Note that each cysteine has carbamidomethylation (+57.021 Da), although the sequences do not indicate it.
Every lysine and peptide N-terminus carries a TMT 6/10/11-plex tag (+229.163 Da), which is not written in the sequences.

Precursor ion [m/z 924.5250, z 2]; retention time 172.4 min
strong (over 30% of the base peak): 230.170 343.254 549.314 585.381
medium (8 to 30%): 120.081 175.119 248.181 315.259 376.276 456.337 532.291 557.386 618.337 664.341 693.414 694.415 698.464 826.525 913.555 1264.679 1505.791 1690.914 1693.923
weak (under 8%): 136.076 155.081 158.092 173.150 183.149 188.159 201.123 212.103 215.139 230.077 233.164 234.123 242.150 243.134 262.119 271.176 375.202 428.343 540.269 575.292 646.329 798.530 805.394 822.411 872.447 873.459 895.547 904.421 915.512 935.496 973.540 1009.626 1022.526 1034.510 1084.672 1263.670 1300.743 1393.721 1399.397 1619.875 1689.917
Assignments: 175.119 [y1 +R], 549.314 [y4 +NFL], 664.341 [y5 +N[Deamidated]], 822.411 [y7 +GT], 935.496 [y8 +I], 1022.526 [y9 +S], 1263.670 [y11 +LQ], 1505.791 [y13 +LE], 343.254 [b1 +L], 456.337 [b2 +L], 585.381 [b3 +E], 698.464 [b4 +L], 826.525 [b5 +Q], 913.555 [b6 +S], 158.092 [y1-NH3], 271.176 [y2-NH3], 532.291 [y4-NH3], 895.547 [b6-H2O], 315.259 [a1], 428.343 [a2], 557.386 [a3], 798.530 [a5], 915.512 [p-H2O 2+], 201.123 [internal SI], 215.139 [internal LE-CO], 230.077 [internal N[Deamidated]N], 234.123 [internal NF-CO], 242.150 [internal LQ], 243.134 [internal LE], 262.119 [internal NF], 375.202 [internal NFL], 120.081 [Imm-F], 230.170 [tag ion], 1264.679 [y11 13C]
Possible identities:
1) LLELQSIGTN[Deamidated]NFLR	confident, 99%
Elemental formula: C80[13C]4H139N20[15N]O25; Calculated monoisotopic mass: 1847.0356 Da; Error: -0.1 ppm; Cleavages seen: 10 of 13; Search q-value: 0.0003; Organism: Homo sapiens; Neutral mass: 1847.035 Da; Residues whose order the peaks leave open: G8-T9, N11-L13

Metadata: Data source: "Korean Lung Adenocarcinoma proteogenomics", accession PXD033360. The sample was prepared from Homo sapiens. Sample conditions: material: lung tissue; clinical group: never-smoker lung adenocarcinoma without EGFR or ALK alteration; extract: tryptic peptides, high-pH reversed-phase fraction, global proteome; fraction: 12. Proteins were cut into peptides with trypsin. Mass spectrometer Q Exactive, fragmentation HCD.